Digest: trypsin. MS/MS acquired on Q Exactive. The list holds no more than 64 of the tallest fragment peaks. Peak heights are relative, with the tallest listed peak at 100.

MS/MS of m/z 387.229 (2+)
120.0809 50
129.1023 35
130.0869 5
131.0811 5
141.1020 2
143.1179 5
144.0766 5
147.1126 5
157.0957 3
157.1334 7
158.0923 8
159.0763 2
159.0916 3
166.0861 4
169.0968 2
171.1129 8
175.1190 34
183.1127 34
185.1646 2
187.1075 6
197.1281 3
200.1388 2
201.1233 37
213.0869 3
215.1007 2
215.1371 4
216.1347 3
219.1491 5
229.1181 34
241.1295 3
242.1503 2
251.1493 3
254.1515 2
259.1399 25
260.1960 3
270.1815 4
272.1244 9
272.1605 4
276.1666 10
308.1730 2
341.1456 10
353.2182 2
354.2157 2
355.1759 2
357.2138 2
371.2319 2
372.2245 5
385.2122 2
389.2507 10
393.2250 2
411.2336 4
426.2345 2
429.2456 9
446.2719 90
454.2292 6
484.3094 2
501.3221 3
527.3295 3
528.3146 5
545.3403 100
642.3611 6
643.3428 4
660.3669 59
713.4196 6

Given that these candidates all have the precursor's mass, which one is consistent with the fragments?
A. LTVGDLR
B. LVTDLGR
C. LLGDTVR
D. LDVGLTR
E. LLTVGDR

Candidate D.

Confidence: firm, 99%
Fragment assignments:
175.1190  y1+
276.1666  y2+
389.2507  y3+
446.2719  y4+
545.3403  y5+
660.3669  y6+
229.1181  b2+
385.2122  b4+
158.0923  y1-NH3+
259.1399  y2-NH3+
372.2245  y3-NH3+
429.2456  y4-NH3+
527.3295  y5-H2O+
528.3146  y5-NH3+
642.3611  y6-H2O+
643.3428  y6-NH3+
201.1233  a2+
357.2138  a4+
129.1023  internal VG-CO
143.1179  internal GL-CO
157.0957  internal VG
171.1129  internal GL
187.1075  internal DV-CO
197.1281  internal LT-H2O
215.1007  internal DV
215.1371  internal LT
254.1515  internal GLT-H2O
270.1815  internal VGL
272.1244  internal DVG
272.1605  internal GLT
371.2319  internal VGLT